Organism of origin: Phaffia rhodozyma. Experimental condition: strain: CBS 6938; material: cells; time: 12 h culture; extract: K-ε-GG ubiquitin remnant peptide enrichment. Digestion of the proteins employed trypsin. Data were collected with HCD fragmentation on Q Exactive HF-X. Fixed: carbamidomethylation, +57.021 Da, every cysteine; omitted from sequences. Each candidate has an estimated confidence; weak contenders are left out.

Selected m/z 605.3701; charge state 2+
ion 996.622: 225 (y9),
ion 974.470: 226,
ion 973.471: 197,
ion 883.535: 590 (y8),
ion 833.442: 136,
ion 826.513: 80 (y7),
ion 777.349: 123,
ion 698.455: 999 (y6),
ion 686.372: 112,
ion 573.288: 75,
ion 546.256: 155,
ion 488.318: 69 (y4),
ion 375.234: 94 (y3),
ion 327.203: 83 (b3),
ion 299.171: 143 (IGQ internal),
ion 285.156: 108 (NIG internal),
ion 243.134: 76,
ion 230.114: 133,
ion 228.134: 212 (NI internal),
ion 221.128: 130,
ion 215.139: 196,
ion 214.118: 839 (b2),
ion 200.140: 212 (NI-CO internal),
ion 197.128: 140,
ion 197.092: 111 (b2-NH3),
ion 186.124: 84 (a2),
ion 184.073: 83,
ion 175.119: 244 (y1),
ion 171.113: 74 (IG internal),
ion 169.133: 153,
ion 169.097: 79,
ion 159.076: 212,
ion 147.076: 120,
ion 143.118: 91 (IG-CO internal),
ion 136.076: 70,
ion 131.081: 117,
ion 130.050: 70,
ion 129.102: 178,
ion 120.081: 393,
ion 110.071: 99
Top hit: VNIGQPIISIR
Match confidence: firm
Monoisotopic mass: 1208.7241 Da
Bonds covered: 7 of 10
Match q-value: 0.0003
Source protein: 60s ribosomal protein l10 (A0A0F7SYR7)
Taxon: Phaffia rhodozyma
Residues the ladder does not order: V1-N2, P6-I7, S9-I10